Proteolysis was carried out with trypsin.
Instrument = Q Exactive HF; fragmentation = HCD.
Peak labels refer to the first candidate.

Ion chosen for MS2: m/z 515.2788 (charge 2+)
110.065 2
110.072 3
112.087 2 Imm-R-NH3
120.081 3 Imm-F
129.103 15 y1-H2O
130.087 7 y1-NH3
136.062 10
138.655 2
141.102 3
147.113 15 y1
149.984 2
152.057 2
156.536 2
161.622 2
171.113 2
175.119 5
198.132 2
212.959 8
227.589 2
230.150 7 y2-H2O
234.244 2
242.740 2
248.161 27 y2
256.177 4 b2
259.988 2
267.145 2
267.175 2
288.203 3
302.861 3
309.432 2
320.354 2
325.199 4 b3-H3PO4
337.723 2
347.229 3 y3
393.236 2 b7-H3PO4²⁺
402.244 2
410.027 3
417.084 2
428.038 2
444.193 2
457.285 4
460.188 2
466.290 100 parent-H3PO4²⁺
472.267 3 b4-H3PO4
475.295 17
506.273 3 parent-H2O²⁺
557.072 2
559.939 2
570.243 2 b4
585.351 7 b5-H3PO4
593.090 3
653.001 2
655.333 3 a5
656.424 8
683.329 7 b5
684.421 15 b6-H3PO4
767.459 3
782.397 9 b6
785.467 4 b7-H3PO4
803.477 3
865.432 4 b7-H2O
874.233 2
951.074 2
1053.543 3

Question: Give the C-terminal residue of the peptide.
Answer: Lysine (K).

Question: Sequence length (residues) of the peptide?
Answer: Its length is 8 residues.

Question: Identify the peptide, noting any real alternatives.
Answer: RVS[Phospho]FLVTK (99%)

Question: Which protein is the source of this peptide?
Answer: Cytosolic carboxypeptidase 1 (AGTPBP1, Q9UPW5), residues 101 to 108.

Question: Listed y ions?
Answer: y1, y2 and y3.

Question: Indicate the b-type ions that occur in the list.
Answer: b2, b4, b5 and b6.